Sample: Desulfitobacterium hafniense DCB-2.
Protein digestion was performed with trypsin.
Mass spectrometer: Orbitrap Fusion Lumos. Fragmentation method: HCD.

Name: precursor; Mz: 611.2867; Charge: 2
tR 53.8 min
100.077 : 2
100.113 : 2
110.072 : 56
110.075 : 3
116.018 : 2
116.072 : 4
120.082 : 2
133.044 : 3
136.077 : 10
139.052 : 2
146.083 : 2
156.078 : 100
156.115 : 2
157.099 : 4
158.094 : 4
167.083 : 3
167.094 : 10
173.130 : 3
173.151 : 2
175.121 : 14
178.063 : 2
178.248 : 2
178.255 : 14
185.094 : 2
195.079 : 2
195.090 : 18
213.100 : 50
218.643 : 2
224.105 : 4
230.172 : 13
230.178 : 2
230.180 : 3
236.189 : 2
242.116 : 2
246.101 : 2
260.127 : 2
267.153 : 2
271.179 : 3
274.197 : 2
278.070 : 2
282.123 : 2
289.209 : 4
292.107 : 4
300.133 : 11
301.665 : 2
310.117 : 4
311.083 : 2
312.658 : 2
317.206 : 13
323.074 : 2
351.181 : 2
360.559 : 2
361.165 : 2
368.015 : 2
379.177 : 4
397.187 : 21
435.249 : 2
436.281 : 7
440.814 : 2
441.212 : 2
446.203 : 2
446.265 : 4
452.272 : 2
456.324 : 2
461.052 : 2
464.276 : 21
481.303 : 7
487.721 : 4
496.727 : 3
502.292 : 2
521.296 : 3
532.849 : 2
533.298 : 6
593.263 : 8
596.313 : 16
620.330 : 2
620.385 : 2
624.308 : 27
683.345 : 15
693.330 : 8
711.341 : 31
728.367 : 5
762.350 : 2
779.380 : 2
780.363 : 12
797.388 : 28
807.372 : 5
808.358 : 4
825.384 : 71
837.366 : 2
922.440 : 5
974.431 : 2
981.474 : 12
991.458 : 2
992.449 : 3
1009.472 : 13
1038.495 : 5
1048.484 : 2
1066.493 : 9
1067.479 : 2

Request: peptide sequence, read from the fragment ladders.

For the precursor at m/z 611.2867 in charge state 2+, the neutral mass is 1220.559 Da.

y ions, from the C-terminus, starting at water plus a proton (19.018):
y1 156.078: +137.060 = H
y2 213.100: +57.022 = G
y3 300.133: +87.033 = S
y4 397.187: +97.054 = P
From: last y ion; to: whole peptide (MH+); difference: 824.38 = a gap of unknown composition

b ladder as read from the N-terminus, with a proton (1.007) as the base:
b1 317.206: +316.199 = S with the terminal +229.16
b2 464.276: +147.070 = F
b3 624.308: +160.032 = C(+57.02)
b4 711.341: +87.033 = S
b5 825.384: +114.043 = N
b6 922.440: +97.056 = P
b7 1009.472: +87.032 = S
b8 1066.493: +57.021 = G
Delta mass, final b ion to full peptide (MH+ minus water): 137.06 = H

Assigned peptide [TMT6plex]-SFC[Carbamidomethyl]SNPSGH, theoretical mass 1220.545 Da.

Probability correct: 0.99
Peaks accounted for: 156.078 is y1, 213.100 is y2, 300.133 is y3, 397.187 is y4, 317.206 is b1, 464.276 is b2, 624.308 is b3, 711.341 is b4, 825.384 is b5, 922.440 is b6, 1009.472 is b7, 1066.493 is b8, 195.090 is y2-H2O, 282.123 is y3-H2O, 379.177 is y4-H2O, 446.265 is b2-H2O, 693.330 is b4-H2O, 807.372 is b5-H2O, 808.358 is b5-NH3, 991.458 is b7-H2O, 992.449 is b7-NH3, 1048.484 is b8-H2O, 289.209 is a1, 436.281 is a2, 596.313 is a3, 683.345 is a4, 797.388 is a5, 981.474 is a7, 1038.495 is a8, 157.099 is int(PS-CO), 167.083 is int(PS-H2O), 185.094 is int(PS), 224.105 is int(PSG-H2O), 242.116 is int(PSG), 110.072 is imm(H), 120.082 is imm(F), 133.044 is imm(C(cam)), 230.172 is whole tag